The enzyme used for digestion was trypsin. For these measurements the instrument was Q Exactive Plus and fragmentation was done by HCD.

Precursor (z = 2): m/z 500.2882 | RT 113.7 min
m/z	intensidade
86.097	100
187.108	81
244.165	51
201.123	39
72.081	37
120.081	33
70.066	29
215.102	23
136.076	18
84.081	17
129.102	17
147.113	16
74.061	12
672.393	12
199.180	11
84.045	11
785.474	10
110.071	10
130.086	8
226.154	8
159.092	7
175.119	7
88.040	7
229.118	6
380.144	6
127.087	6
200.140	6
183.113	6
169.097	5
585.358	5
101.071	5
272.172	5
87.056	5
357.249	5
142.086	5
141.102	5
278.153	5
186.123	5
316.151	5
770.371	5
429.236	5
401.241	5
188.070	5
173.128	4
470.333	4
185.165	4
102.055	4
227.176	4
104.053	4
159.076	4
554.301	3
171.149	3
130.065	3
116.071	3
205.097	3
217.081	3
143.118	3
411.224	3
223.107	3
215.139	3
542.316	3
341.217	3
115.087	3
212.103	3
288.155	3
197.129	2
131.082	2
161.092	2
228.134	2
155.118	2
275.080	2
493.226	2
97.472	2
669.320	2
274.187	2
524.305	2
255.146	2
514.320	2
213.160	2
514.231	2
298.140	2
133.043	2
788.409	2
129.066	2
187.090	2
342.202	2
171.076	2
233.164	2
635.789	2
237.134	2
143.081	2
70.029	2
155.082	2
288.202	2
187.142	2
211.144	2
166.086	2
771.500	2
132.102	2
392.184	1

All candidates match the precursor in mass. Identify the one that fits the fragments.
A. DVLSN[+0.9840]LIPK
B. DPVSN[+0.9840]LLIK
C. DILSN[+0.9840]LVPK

A, i.e. DVLSN[+0.9840]LIPK.

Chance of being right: 0.99
Peak identities: imm P = 70.07; imm V = 72.08; imm K-NH3 = 84.08; imm L/I = 86.10; a1 = 88.04; y1-H2O = 129.10; y1-NH3 = 130.09; y1 = 147.11; int. LS-CO = 173.13; int. LS-H2O = 183.11; int. VL-CO = 185.17; a2 = 187.11; int. LI-CO = 199.18; int. LS = 201.12; int. IP = 211.14; int. VL = 213.16; b2 = 215.10; y2-H2O = 226.15; int. LI = 227.18; int. N[+0.9840]L = 229.12; y2 = 244.17; int. LSN[+0.9840]-H2O = 298.14; int. LSN[+0.9840] = 316.15; int. N[+0.9840]LI = 342.20; y3 = 357.25; int. LSN[+0.9840]L = 429.24; y4 = 470.33; y5 = 585.36; y6 = 672.39; y7 = 785.47